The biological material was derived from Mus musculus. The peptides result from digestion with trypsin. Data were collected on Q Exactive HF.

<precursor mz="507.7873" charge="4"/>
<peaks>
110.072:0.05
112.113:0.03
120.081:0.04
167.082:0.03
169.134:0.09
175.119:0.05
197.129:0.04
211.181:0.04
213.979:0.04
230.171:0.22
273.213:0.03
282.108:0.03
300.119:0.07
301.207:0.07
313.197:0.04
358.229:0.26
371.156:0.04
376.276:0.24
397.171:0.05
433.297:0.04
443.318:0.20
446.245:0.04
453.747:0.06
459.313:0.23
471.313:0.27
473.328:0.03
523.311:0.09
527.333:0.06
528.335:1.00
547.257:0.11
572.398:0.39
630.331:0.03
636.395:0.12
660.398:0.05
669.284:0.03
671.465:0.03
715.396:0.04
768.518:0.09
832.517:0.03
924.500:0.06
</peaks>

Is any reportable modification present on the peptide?
Yes. Modification entry: a TMT 6/10/11-plex tag on the N-terminus, oxidation on M15 and a TMT 6/10/11-plex tag on K16.

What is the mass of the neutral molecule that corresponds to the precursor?
It is 2027.120 Da, since (m/z − 1.00728) × 4 gives that value.

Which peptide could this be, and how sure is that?
[TMT6plex]-AGIGPPSDASNPVLM[Oxidation]K[TMT6plex] - firm, 99%

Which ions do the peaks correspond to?
int. PV-CO 169.134, int. PV 197.129, whole tag 230.171, a1 273.213, int. PSD-H2O 282.108, int. PSD 300.119, b1 301.207, b2 358.229, int. PSDA 371.156, y1 376.276, int. PPSD 397.171, a3 443.318, y2-CH4SO 459.313, b3 471.313, y2 523.311, b4 528.335, y3-CH4SO 572.398, y3 636.395, y4-CH4SO 671.465, y5-CH4SO 768.518, y5 832.517, b8 924.500

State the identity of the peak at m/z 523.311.
m/z 523.311 is labelled y2, which refers to the last 2 residues (MK), charge 1+.

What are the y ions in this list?
y1, y2, y3 and y5.

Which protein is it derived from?
Titin (Ttn, A2ASS6), residues 22441 to 22456.

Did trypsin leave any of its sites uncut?
Zero missed sites.